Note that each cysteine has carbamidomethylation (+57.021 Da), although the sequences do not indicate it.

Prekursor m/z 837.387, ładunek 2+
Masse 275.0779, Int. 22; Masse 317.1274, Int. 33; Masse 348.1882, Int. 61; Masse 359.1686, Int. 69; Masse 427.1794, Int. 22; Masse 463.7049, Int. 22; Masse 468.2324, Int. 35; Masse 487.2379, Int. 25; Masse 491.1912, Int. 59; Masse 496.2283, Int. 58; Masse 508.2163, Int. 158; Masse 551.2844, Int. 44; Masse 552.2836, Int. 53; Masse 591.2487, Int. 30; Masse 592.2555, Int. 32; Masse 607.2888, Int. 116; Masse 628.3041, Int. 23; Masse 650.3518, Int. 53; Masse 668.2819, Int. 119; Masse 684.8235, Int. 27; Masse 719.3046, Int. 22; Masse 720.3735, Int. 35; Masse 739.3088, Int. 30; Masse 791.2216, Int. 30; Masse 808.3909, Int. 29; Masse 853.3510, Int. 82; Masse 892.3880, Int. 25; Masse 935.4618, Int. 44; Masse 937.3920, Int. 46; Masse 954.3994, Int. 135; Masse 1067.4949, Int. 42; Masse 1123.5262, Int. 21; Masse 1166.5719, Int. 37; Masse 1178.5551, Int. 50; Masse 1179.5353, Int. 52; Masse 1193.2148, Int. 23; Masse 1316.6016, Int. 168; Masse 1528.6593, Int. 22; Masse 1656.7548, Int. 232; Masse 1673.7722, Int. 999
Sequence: [Delta:H(2)C(2)]-FNAHGDANTIVCNSK (0.80) / something unlisted (0.20)
Measured neutral mass: 1672.759 Da
Fragment annotation: 1673.7722 precursor+ | 508.2163 y4+ | 954.3994 b9+ | 668.2819 b6+ | 607.2888 y5+ | 853.3510 b8+ | 359.1686 b3+ | 348.1882 y3+ | 491.1912 y4-NH3+ | 496.2283 b4+ | 1178.5551 y11+ | 937.3920 b9-NH3+ | 935.4618 y8+ | 1067.4949 b10+ | 1166.5719 b11+ | 468.2324 y8++ | 720.3735 y6+ | 739.3088 b7+ | 684.8235 y13-H2O++ | 427.1794 b8++

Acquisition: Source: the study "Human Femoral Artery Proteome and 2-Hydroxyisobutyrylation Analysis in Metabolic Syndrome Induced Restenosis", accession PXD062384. Derived from Homo sapiens. Digestion of the proteins employed trypsin. Analysis was carried out on timsTOF Pro. Fragments with a clear isotope pattern were recalculated as singly charged ions.